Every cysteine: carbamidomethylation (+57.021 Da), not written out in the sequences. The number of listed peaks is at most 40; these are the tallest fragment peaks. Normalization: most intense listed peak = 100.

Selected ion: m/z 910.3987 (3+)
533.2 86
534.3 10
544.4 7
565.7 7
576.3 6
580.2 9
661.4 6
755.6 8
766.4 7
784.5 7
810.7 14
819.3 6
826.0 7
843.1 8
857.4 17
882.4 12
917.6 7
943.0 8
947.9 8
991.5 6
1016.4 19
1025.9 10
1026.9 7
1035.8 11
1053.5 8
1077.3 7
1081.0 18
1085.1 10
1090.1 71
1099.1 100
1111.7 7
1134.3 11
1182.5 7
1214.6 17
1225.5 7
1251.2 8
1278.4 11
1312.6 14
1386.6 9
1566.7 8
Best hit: TTGGKDEEVVQCLSDGW[Dioxidation]SSQPTCR 90%
Elemental formula: C109H173N33O45S2
Calculated mass: 2728.1705 Da
Mass error: +1.4 ppm
Matched intensity: 66%
Backbone bonds with an ion: 11 of 23
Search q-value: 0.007
Protein's organism: Homo sapiens
Measured neutral mass: 2728.174 Da
Order not fixed by the main ion series: G3-V9, Q11-L13, W17-S18, P21-C23
Assignments:
533.2,y4+
534.3,y4+ isotope
661.4,y5+
784.5,y13-H2O++
810.7,b15++
843.1,y22+++
857.4,y14++
917.6,b9+
991.5,b18++
1016.4,b10+
1025.9,b19-H2O++
1053.5,y8+
1090.1,b20-H2O++
1099.1,b20++
1225.5,y10+
1278.4,b23++
1312.6,y11+

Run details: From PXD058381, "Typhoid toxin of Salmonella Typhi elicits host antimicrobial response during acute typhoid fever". Organism: Homo sapiens. Conditions of this sample: material: blood plasma, immunodepleted of 14 abundant proteins. Digestion was done with trypsin. Instrument: LTQ Orbitrap Elite (fragmentation by CID). Fragment masses are of low resolution, good to about 0.5 m/z.